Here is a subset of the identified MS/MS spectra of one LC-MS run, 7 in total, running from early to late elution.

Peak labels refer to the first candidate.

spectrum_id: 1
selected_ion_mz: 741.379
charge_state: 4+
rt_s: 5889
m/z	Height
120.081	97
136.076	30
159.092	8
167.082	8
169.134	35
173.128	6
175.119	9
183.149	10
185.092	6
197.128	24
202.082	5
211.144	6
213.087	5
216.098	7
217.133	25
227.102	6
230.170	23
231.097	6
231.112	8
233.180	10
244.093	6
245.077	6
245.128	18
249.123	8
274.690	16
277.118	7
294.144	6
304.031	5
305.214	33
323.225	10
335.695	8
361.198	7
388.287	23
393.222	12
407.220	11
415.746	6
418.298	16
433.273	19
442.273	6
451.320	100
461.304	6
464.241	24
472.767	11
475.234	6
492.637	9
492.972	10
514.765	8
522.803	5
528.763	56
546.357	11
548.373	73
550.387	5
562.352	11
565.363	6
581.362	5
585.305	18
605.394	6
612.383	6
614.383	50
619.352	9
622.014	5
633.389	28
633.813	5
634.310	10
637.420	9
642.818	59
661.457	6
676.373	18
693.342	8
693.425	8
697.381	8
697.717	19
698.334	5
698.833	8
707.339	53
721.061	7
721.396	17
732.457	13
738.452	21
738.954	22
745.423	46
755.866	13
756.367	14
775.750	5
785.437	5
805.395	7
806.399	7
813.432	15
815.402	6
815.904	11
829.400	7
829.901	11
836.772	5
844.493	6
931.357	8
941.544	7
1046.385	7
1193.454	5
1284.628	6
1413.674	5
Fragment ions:
451.320,y1
614.383,y2
745.423,y3
844.493,y4
941.544,y5
433.273,b1
619.352,b2
676.373,b3
813.432,b4
407.220,b4^2+
464.241,b5^2+
528.763,b6^2+
585.305,b7^2+
1284.628,b8
642.818,b8^2+
1413.674,b9
707.339,b9^2+
755.866,b10^2+
829.400,b11^2+
633.813,b8-H2O^2+
634.310,b8-NH3^2+
698.334,b9-H2O^2+
698.833,b9-NH3^2+
785.437,a4
169.134,PV-CO internal
197.128,PV internal
216.098,TN internal
217.133,PF-CO internal
227.102,EP internal
231.112,FT-H2O internal
244.093,NE internal
245.077,DE internal
245.128,PF internal
249.123,FT internal
120.081,F immonium
136.076,Y immonium
159.092,W immonium
305.214,intact tag
756.367,b10^2+ M+1
829.901,b11^2+ M+1
Candidate: (tmtpro)-QWGHNELDEPFFTNPVMYK(tmtpro) picked at isotope +2 - 98%
Theoretical neutral mass: 2959.4824 Da | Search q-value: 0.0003 | Precursor neutral mass: 2961.487 Da (M+2 peak)

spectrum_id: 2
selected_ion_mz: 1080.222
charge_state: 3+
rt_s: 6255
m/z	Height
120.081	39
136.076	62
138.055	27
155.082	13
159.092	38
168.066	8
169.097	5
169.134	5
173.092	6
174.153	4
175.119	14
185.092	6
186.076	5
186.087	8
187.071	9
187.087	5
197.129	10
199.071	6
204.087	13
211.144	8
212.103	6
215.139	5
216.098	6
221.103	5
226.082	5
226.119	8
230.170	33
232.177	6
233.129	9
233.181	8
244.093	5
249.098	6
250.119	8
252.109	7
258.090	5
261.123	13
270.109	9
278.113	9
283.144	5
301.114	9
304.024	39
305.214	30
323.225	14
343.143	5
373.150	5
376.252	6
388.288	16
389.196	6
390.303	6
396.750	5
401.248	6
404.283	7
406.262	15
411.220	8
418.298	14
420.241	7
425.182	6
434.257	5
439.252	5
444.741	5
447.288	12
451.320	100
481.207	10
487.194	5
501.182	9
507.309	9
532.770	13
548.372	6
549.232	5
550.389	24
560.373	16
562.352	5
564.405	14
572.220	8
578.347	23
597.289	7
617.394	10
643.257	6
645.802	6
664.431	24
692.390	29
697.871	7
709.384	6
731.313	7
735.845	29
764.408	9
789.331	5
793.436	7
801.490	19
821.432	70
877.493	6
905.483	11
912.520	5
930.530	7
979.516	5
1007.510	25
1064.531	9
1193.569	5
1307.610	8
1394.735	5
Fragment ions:
451.320,y1
550.389,y2
664.431,y3
801.490,y4
401.248,y4^2+
930.530,y5
1394.735,y9
697.871,y9^2+
406.262,b1
507.309,b2
578.347,b3
692.390,b4
821.432,b5
1007.510,b6
1064.531,b7
1193.569,b8
1307.610,b9
912.520,y5-H2O
793.436,a5
979.516,a6
155.082,GP internal
173.092,TA internal
186.087,AN internal
187.071,GE internal
216.098,NE-CO internal
226.082,NE-H2O internal
233.129,PY-CO internal
244.093,NE internal
250.119,NY-CO internal
252.109,HN internal
261.123,PY internal
278.113,NY internal
301.114,GEN internal
373.150,EWG internal
425.182,NYF internal
487.194,NEWG internal
120.081,F immonium
136.076,Y immonium
159.092,W immonium
305.214,intact tag
Candidate: (tmtpro)-TTANEWGENYFLIGPYFEHNVK(tmtpro) picked at isotope +1 - 99%
Theoretical neutral mass: 3236.6428 Da | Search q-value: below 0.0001 | Precursor neutral mass: 3237.644 Da (M+1 peak)

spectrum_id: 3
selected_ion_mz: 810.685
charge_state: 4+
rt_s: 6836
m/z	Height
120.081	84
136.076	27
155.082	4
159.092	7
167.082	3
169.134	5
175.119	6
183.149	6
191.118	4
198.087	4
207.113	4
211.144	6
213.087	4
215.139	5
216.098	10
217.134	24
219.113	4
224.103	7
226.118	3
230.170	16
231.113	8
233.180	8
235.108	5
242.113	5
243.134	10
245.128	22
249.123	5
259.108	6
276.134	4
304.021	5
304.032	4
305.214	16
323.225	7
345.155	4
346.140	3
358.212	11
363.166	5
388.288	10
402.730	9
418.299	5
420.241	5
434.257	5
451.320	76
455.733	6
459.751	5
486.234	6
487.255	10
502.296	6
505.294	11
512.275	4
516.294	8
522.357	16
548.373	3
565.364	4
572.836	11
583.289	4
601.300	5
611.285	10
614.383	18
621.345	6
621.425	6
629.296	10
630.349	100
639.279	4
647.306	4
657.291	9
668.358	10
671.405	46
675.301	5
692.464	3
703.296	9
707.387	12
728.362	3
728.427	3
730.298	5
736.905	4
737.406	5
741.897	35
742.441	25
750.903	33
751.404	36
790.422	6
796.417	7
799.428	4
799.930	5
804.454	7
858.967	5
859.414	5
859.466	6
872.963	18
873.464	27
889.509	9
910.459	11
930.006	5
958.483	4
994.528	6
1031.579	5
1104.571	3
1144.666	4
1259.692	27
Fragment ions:
451.320,y1
614.383,y2
671.405,y3
742.441,y4
889.509,y5
420.241,b1
804.454,b4
402.730,b4^2+
459.751,b5^2+
1031.579,b6
516.294,b6^2+
1144.666,b7
572.836,b7^2+
1259.692,b8
630.349,b8^2+
707.387,b10^2+
750.903,b11^2+
799.428,b12^2+
872.963,b13^2+
621.345,b8-H2O^2+
741.897,b11-H2O^2+
790.422,b12-H2O^2+
155.082,PG internal
191.118,FA-CO internal
198.087,SQ-H2O internal
207.113,FS-CO internal
213.087,DP internal
215.139,LE-CO internal
216.098,SQ internal
217.134,PF-CO internal
219.113,FA internal
224.103,PGS-H2O internal
235.108,FS internal
242.113,PGS internal
243.134,LE internal
245.128,PF internal
276.134,QF internal
345.155,FSQ-H2O internal
358.212,PFL internal
363.166,FSQ internal
486.234,PGSPF internal
487.255,PFLE internal
120.081,F immonium
136.076,Y immonium
305.214,intact tag
751.404,b11^2+ M+1
799.930,b12^2+ M+1
873.464,b13^2+ M+1
Candidate: (tmtpro)-DRIDNLIDPGSPFLEFSQFAGYK(tmtpro) picked at isotope +2 - 99%
Theoretical neutral mass: 3236.7003 Da | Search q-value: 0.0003 | Precursor neutral mass: 3238.711 Da (M+2 peak)

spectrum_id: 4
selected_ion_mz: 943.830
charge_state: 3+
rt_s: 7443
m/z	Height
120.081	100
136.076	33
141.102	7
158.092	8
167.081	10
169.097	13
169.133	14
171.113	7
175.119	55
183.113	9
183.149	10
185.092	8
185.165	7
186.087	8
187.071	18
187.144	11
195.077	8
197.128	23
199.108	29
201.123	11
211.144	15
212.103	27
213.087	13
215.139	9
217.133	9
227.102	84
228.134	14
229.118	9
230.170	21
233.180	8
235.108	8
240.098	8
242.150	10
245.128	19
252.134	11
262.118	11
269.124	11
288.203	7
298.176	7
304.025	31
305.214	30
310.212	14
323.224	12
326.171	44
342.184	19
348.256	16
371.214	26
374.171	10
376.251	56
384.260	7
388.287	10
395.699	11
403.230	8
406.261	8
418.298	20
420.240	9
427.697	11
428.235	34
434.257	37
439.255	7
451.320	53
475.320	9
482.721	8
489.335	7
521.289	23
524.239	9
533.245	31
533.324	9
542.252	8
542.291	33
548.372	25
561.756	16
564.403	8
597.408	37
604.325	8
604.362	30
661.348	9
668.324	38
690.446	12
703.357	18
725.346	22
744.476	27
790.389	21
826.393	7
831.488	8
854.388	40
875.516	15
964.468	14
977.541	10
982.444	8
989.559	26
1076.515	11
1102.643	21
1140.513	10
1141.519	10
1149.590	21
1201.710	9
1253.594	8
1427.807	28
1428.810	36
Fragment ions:
175.119,y1
288.203,y2
597.408,y5
744.476,y6
875.516,y7
989.559,y8
1102.643,y9
1201.710,y10
1427.807,y12
434.257,b1
521.289,b2
668.324,b3
725.346,b4
854.388,b5
982.444,b6
1140.513,b8
1253.594,b9
158.092,y1-NH3
384.260,y3-NH3
604.325,b3-CH4SO
661.348,b4-CH4SO
790.389,b5-CH4SO
1076.515,b8-CH4SO
406.261,a1
826.393,a5
310.212,PVL internal
326.171,PEV internal
374.171,FPE internal
439.255,PEVL internal
120.081,F immonium
305.214,intact tag
1141.519,b8 M+1
1428.810,y12 M+1
Candidate: (tmtpro)-ESM(ox)GEQTGLFPEVLNMFPVLLR picked at isotope +2 - 99%
Theoretical neutral mass: 2826.4621 Da | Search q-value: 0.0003 | Precursor neutral mass: 2828.468 Da (M+2 peak)

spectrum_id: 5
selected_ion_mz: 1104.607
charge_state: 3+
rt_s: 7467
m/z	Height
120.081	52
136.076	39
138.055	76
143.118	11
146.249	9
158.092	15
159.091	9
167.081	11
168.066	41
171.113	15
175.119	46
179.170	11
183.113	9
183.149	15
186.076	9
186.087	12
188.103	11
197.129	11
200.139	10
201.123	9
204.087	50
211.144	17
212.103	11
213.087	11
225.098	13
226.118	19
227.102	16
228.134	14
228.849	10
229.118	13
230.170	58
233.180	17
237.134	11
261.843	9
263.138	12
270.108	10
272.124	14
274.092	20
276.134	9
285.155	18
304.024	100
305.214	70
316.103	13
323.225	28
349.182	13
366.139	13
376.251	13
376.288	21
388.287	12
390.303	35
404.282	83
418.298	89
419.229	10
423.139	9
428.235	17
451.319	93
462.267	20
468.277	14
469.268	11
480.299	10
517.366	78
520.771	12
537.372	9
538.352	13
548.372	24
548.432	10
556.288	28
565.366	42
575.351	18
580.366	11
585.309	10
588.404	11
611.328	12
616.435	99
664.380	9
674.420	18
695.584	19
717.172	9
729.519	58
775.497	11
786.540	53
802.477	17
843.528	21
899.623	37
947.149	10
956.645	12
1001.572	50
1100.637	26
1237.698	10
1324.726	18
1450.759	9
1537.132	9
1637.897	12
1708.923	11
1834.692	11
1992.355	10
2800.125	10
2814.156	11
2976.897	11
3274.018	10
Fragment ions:
175.119,y1
349.182,y3
462.267,y4
575.351,y5
674.420,y6
802.477,y7
1001.572,y9
1100.637,y10
1237.698,y11
1324.726,y12
1637.897,y15
1708.923,y16
404.282,b1
517.366,b2
616.435,b3
729.519,b4
786.540,b5
899.623,b6
956.645,b7
158.092,y1-NH3
376.288,a1
228.134,GLG internal
272.124,AAE internal
285.155,LGN internal
305.214,intact tag
Candidate: (tmtpro)-VLVIGLGNSGC(cam)DIAAELSHVAQQVIISSR picked at isotope +1 - 90%; else (tmtpro)-VLVIGLGN(deam)SGC(cam)DIAAELSHVAQQVIISSR - 10%
Either deamidation, or the instrument picked a heavier isotope.
Theoretical neutral mass: 3309.8040 Da | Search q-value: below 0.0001 | Precursor neutral mass: 3310.799 Da (M+1 peak)

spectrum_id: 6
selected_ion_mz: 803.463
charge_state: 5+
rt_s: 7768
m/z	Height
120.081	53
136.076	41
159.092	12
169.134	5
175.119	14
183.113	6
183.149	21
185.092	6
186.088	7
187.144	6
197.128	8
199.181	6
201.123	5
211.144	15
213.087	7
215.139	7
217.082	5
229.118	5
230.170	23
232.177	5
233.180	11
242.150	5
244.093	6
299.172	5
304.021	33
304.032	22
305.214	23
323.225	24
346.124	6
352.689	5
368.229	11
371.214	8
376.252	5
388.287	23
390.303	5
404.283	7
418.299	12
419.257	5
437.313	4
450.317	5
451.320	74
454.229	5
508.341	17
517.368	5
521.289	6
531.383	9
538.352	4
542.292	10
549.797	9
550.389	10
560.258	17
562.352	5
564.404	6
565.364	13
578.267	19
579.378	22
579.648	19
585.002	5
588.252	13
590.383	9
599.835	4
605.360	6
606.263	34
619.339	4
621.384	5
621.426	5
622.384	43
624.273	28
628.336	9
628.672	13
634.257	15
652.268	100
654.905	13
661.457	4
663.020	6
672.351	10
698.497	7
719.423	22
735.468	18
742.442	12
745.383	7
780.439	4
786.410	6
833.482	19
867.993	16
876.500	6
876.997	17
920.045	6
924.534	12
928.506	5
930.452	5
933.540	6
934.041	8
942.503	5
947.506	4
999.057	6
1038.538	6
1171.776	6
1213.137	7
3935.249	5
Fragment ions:
451.320,y1
565.364,y2
622.384,y3
735.468,y4
1171.776,y8
418.299,b1
531.383,b2
590.383,b5^2+
654.905,b6^2+
719.423,b7^2+
833.482,b9^2+
876.997,b10^2+
933.540,b11^2+
999.057,b12^2+
605.360,y3-NH3
867.993,b10-H2O^2+
924.534,b11-H2O^2+
1213.137,b16-H2O^2+
390.303,a1
299.172,IAN internal
346.124,TDE internal
437.313,PILI internal
305.214,intact tag
934.041,b11^2+ M+1
Candidate: (tmtpro)-LLESK(tmtpro)EELDSLMTDETIANVPILILGNK(tmtpro) picked at isotope +2 - 98%
Theoretical neutral mass: 4010.2683 Da | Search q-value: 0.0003 | Precursor neutral mass: 4012.279 Da (M+2 peak)

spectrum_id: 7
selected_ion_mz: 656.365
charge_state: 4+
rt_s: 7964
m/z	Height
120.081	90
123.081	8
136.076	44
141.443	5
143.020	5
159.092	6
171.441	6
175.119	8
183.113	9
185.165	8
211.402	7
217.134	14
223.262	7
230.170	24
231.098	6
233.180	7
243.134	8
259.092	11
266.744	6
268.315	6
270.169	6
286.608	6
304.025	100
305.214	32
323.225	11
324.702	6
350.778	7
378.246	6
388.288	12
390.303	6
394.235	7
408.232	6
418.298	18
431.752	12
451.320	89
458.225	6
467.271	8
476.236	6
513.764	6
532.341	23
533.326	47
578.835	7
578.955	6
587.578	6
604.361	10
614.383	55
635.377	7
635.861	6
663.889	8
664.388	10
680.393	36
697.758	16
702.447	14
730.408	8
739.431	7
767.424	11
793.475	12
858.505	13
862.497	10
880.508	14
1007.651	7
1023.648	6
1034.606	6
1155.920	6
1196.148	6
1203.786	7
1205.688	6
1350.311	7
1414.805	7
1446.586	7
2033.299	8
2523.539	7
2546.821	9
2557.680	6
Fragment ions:
451.320,y1
614.383,y2
858.505,y4
418.298,b1
533.326,b2
680.393,b3
793.475,b4
880.508,b5
862.497,b5-H2O
390.303,a1
231.098,EE-CO internal
243.134,LE internal
259.092,EE internal
120.081,F immonium
136.076,Y immonium
305.214,intact tag
Candidate: (tmtpro)-LDFLSALEEVIDNPFYK(tmtpro) picked at isotope +1 - 99%
Theoretical neutral mass: 2620.4286 Da | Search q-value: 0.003 | Precursor neutral mass: 2621.431 Da (M+1 peak)

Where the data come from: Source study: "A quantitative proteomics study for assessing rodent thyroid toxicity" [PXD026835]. The material is from Rattus norvegicus. The sample: strain: Wistar (RjHan:WI), male; material: liver; fraction: 2. The proteins underwent trypsin digestion. Setup: Q Exactive HF, HCD.